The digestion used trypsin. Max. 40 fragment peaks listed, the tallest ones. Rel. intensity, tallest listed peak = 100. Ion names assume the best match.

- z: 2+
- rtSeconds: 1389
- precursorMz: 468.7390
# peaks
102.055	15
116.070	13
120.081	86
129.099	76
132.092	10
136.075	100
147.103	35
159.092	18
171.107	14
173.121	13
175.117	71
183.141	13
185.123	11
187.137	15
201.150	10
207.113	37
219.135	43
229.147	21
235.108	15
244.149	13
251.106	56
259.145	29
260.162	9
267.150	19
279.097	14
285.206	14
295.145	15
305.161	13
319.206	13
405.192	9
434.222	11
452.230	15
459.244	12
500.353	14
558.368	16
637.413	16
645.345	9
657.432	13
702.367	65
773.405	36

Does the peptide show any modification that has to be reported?
Nope.

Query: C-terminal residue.
Arginine, R.

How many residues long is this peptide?
8 residues.

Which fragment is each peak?
imm. F	120.081
imm. Y	136.075
y1	175.117
a2	207.113
b2	235.108
y3	459.244
y5	645.345
y6	702.367
y7	773.405

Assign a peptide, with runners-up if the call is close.
YAGSVFHR - 0.99